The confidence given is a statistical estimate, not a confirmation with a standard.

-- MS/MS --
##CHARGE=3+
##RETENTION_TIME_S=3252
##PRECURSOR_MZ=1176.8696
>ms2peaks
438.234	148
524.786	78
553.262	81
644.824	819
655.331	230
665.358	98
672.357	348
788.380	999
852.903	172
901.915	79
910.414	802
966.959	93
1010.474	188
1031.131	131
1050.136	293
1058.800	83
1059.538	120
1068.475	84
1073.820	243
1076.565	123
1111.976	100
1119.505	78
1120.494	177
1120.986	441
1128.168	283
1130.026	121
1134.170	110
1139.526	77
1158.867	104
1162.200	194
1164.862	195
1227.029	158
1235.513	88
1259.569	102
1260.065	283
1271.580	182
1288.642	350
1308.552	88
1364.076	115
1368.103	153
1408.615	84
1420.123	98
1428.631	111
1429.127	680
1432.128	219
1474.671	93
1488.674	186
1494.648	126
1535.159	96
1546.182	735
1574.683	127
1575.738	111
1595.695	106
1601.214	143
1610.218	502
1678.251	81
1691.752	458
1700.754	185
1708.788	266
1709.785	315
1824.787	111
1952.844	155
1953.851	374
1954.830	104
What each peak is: -
Call: none found
Precursor neutral mass: 3527.587 Da

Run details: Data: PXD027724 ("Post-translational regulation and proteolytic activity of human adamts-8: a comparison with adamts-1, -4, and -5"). Sample organism: Homo sapiens. The study characterises the regulation and substrates of the secreted protease ADAMTS8 and compares it with ADAMTS1, 4 and 5. Recombinant osteopontin was digested in vitro with purified ADAMTS8 for 2 h or 24 h, and the cleavage products were analysed by LC-MS/MS to map cleavage sites using semi-tryptic peptides. The sample: material: recombinant osteopontin in vitro digest; treatment: ADAMTS8 digestion. The proteins were cleaved with trypsin. MS/MS on Orbitrap Fusion Lumos, fragmentation by CID.